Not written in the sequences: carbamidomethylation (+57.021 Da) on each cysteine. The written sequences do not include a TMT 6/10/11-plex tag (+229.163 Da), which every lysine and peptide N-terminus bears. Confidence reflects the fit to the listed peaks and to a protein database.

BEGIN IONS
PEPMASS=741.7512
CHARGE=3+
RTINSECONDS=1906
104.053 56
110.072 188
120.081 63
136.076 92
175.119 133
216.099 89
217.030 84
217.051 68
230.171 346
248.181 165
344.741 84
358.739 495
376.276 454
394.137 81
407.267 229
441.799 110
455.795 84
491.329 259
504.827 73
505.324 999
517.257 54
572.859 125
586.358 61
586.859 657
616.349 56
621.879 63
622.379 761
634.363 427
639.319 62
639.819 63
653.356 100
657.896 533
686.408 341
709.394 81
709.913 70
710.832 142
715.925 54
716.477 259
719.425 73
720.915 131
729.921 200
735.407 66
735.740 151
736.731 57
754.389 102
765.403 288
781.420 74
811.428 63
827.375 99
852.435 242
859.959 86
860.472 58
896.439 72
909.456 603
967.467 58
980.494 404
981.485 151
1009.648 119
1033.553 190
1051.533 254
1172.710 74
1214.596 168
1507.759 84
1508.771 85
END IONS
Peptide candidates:
1. KEPPVYAAGSMEEK	confident
Mods: only the fixed ones; Molecular formula: C91[13C]12H166N19[15N]3O29S; Theoretical neutral mass: 2222.2225 Da; Precursor mass error: +4.1 ppm; Matched intensity: 74%; Backbone bonds with an ion: 12 of 13; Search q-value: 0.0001; From protein: Zinc finger protein 512 (Zfp512, A0A8I6A0X6); Protein's organism: Rattus norvegicus; Observed mass: 2222.232 Da
Peak annotations: immonium M 104.053 | immonium Y 136.076 | internal AGS 216.099 | cleaved tag 230.171 | b2^2 358.739 | y1 376.276 | b3^2 407.267 | b4^2 455.795 | y2 505.324 | b6^2 586.859 | y3-H2O 616.349 | b7^2 622.379 | y3 634.363 | b8^2 657.896 | b9^2 686.408 | b2 716.477 | b10-H2O^2 720.915 | b10^2 729.921 | prec-H2O^3 735.740 | y12^2 754.389 | y4 765.403 | y5 852.435 | b12^2 859.959 | y6 909.456 | y7 980.494 | b5 1009.648 | y8 1051.533 | b6 1172.710 | y9 1214.596 | y12 1507.759 | y12 M+1 1508.771

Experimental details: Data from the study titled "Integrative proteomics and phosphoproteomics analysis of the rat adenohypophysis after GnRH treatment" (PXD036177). The sample was obtained from Rattus norvegicus. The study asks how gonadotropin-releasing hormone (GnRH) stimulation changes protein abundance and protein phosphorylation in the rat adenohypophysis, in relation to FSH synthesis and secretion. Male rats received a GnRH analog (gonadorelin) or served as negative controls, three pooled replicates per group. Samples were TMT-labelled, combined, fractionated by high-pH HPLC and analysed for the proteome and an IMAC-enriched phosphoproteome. The sample: material: adenohypophysis; multiplexed conditions: negative control and GnRH (gonadorelin) treated. Digestion enzyme: trypsin. Recorded with HCD fragmentation (instrument: Q Exactive HF).